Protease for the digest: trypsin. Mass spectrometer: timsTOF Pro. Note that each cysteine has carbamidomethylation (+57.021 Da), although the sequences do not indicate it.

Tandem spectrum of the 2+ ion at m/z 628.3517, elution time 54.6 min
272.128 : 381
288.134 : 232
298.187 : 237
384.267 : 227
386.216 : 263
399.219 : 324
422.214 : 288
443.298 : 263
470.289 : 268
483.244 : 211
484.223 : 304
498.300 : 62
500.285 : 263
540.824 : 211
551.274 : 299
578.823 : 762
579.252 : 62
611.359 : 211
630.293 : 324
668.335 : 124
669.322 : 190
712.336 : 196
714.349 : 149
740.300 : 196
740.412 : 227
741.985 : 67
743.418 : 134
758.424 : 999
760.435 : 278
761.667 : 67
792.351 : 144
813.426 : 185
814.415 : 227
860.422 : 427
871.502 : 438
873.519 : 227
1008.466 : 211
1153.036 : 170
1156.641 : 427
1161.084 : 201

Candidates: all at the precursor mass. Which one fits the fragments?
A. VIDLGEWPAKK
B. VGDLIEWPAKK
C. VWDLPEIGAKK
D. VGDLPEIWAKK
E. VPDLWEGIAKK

VGDLIEWPAKK, choice B. Matched b and y ions per candidate: 6 for A, 8 for B, 2 for C, 4 for D and 2 for E.

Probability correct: 90%
Peak assignments: 272.128 is b3+; 443.298 is y4+; 484.223 is int EWPA; 498.300 is b5+; 578.823 is y10++; 740.412 is y6-H2O+; 758.424 is y6+; 813.426 is b7+; 871.502 is y7+; 1156.641 is y10+